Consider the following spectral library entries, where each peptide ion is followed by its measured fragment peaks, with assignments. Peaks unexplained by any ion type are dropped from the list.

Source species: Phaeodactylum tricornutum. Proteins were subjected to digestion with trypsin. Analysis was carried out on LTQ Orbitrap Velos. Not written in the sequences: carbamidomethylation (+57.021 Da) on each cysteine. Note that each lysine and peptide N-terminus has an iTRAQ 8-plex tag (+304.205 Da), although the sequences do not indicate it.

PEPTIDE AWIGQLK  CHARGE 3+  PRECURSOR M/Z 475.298
<peaks>
562.33 ... 100 <b2>
451.32 ... 83 <y1>
376.25 ... 72 <b1>
564.40 ... 54 <y2>
749.48 ... 33 <y4>
860.49 ... 25 <b5>
534.33 ... 25 <a2>
675.41 ... 24 <b3>
186.09 ... 18 <int GQ>
305.21 ... 18 <intact tag>
159.09 ... 16 <immonium W>
101.07 ... 9 <immonium Q>
692.46 ... 8 <y3>
299.17 ... 6 <int IGQ>
832.49 ... 5 <a5>
647.42 ... 5 <a3>
282.70 ... 5 <y2^2>
348.25 ... 3 <a1>
226.16 ... 3 <y1^2>
375.24 ... 3 <y4^2>
171.11 ... 2 <int IG>
214.15 ... 2 <int QL-CO>
242.15 ... 1 <int QL>
</peaks>
ID confidence: very high, 99%

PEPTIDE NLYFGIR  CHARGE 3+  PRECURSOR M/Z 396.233
<peaks>
136.07 ... 100 <immonium Y>
419.25 ... 93 <b1>
492.29 ... 59 <y4>
345.22 ... 25 <y3>
532.33 ... 24 <b2>
175.12 ... 21 <y1>
655.35 ... 17 <y5>
504.34 ... 15 <a2>
143.12 ... 9 <int GI-CO>
328.20 ... 7 <y3-NH3>
475.27 ... 6 <y4-NH3>
158.09 ... 6 <y1-NH3>
391.25 ... 5 <a1>
271.17 ... 5 <y2-NH3>
171.11 ... 4 <int GI>
112.09 ... 3 <immonium R-NH3>
288.20 ... 2 <y2>
</peaks>
ID confidence: very high, 99%